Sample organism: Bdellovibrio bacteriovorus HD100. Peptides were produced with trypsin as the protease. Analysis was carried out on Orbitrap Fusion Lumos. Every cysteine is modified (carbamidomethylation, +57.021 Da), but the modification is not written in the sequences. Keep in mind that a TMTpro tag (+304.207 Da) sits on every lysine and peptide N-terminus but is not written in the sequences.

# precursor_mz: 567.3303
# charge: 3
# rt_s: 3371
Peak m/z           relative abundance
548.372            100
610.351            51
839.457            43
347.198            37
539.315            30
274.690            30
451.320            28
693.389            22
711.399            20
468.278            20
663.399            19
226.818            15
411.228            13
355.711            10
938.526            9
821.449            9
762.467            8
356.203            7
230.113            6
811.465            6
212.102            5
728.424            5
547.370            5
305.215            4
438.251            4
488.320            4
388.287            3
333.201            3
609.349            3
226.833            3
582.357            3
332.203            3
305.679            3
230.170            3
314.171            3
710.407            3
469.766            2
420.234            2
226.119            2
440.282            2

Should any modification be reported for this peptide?
No, none.

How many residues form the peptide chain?
10 residues in total.

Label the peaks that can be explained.
y2 = 548.372 | b3 = 610.351 | b5 = 839.457 | b2 = 539.315 | y2^2+ = 274.690 | y1 = 451.320 | b4-H2O = 693.389 | b4 = 711.399 | b1 = 468.278 | y3 = 663.399 | b6 = 938.526 | b5-H2O = 821.449 | y4 = 762.467 | int. TQ = 230.113 | a5 = 811.465 | int. TQ-H2O = 212.102 | whole tag = 305.215 | a3 = 582.357 | y3^2+ = 332.203 | int. VVD = 314.171 | a1 = 440.282

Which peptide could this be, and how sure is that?
YAATQVVDPK
Reliability: 90%

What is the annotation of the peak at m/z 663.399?
mz=663.399; ion=y3; description=the last 3 residues (DPK), charge 1+

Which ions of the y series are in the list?
y1, y2, y3 and y4.

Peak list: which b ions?
b1, b2, b3, b4, b5 and b6.

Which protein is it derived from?
Sensory/regulatory protein RpfC (Bd3430, Q6MHV5), residues 607 to 616.